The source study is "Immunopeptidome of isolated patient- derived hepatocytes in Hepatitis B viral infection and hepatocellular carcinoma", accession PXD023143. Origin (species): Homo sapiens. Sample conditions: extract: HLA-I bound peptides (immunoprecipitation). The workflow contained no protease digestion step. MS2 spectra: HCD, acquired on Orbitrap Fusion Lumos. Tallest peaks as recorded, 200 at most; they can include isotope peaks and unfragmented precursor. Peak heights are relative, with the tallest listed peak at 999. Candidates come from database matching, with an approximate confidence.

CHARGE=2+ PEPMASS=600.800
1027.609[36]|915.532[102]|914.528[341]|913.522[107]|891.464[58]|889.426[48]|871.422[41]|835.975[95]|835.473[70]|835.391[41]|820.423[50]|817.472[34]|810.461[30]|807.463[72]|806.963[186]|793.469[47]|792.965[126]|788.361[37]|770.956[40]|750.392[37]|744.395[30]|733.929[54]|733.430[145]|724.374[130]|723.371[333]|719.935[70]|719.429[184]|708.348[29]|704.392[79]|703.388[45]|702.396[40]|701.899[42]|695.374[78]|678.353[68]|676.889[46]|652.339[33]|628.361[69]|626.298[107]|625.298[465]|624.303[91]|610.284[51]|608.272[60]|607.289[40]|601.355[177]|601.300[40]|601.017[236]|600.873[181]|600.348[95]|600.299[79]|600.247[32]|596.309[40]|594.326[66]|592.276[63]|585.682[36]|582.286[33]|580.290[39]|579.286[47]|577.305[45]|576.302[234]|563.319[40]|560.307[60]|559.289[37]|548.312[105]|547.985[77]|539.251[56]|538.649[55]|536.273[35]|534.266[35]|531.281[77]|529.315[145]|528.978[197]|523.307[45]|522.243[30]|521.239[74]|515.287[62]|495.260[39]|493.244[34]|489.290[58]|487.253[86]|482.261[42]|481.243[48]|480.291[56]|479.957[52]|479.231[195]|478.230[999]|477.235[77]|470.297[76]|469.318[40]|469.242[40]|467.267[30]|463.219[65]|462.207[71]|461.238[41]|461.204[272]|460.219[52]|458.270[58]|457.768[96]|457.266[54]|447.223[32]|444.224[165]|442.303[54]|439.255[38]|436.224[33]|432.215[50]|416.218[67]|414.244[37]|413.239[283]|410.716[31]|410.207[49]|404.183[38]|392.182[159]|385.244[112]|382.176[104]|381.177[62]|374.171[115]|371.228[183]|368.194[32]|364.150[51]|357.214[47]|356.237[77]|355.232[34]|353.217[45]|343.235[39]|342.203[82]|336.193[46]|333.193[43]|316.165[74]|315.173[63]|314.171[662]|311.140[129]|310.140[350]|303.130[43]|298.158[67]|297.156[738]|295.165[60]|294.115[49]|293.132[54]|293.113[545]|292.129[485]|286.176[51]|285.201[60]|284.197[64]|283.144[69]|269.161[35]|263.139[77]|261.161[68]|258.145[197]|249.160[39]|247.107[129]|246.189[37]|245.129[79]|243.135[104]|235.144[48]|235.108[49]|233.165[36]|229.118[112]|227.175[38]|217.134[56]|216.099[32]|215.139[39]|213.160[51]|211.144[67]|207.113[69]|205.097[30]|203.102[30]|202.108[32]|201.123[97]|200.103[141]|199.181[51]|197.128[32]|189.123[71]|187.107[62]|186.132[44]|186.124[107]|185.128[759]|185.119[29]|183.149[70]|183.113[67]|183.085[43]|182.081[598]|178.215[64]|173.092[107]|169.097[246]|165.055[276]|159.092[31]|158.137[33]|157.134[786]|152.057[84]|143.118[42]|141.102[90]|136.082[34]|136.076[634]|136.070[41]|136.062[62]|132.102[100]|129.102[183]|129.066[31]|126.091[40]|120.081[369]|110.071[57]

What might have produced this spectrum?
ALEVYFPAQY
Reliability: 99%

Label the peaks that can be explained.
  478.230 y4+
  157.134 a2+
  185.128 b2+
  297.156 internal-PAQ
  314.171 b3+
  136.076 Imm-Y
  182.081 y1+
  293.113 y2-NH3+
  292.129 y2-H2O+
  625.298 y5+
  120.081 Imm-F
  310.140 y2+
  723.371 b6+
  413.239 b4+
  461.204 y4-NH3+
  169.097 internal-PA
  576.302 b5+
  479.231 internal-YFPA
  444.224 internal-FPAQ
  392.182 internal-EVY
  200.103 internal-AQ
  724.374 b6+ 13C
  311.140 internal-YF
  374.171 internal-EVY-H2O
  229.118 internal-EV
  385.244 a4+
  626.298 y5+ 13C
  243.135 internal-LE
  201.123 internal-EV-CO
  141.102 internal-PA-CO
  342.203 internal-LEV
  245.129 internal-FP
  695.374 a6+
  263.139 internal-VY
  316.165 internal-FPA
  462.207 y4-NH3+ 13C
  283.144 internal-YF-CO
  298.158 internal-PAQ 13C
  315.173 b3+ 13C
  381.177 y3+
  608.272 y5-NH3+
  891.464 b8+
  539.251 internal-EVYF
  217.134 internal-FP-CO
  293.132 y2-H2O+ 13C
  460.219 y4-H2O+
  364.150 y3-NH3+
  286.176 a3+
  820.423 b7+
  410.207 internal-VYF
  294.115 y2-NH3+ 13C
  235.144 internal-VY-CO
  577.305 b5+ 13C
  186.132 b2+ 13C
  183.085 y1+ 13C
  215.139 internal-LE-CO
  788.361 y6+
  414.244 b4+ 13C
  158.137 a2+ 13C

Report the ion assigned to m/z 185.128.
m/z 185.128, ion b2+, the first 2 residues (AL), charge 1+.